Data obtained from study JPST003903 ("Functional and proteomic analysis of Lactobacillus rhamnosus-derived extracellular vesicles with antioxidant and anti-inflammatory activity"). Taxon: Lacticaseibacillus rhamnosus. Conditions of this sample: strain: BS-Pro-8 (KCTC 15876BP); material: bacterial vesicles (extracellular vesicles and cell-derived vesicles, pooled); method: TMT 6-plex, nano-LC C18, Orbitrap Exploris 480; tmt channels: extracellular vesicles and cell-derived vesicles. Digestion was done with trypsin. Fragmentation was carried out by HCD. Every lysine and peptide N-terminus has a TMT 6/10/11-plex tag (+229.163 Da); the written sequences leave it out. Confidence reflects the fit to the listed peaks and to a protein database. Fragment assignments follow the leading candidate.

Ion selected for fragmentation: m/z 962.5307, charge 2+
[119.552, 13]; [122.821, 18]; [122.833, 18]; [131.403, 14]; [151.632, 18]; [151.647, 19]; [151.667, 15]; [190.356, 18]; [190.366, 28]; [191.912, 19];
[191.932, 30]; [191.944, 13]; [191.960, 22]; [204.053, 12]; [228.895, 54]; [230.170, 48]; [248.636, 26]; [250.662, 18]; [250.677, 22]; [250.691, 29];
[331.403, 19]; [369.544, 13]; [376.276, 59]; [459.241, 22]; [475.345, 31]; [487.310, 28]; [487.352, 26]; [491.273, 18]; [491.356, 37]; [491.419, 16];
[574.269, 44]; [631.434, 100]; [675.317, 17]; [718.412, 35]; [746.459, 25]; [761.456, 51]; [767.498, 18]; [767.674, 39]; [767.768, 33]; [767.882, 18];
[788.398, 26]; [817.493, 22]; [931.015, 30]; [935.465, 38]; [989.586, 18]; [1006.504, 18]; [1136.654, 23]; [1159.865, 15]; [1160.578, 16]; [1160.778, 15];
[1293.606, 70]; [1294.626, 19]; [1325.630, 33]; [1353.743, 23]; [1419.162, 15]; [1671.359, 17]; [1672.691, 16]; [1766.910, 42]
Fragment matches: 376.276 is y1 +K; 475.345 is y2 +V; 631.434 is y4 +GV; 746.459 is y5 +D; 817.493 is y6 +A; 989.586 is y8 +AT; 1136.654 is y9 +F; 459.241 is b3 +GGD; 574.269 is b4 +D; 675.317 is b5 +T; 788.398 is b6 +L; 935.465 is b7 +F; 1006.504 is b8 +A; 1293.606 is b11 +TAD; 1160.578 is b10-H2O; 230.170 is whole tag
Peptide: GGDDTLFATADGVVK (confident)
Modifications: only the fixed ones
Chemical formula: C79[13C]8H140N18[15N]2O28
Error: +5.9 ppm
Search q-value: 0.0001
Protein's organism: Lacticaseibacillus rhamnosus
Neutral mass: 1923.047 Da
Order not fixed by the main ion series: G1-D3, G12-V13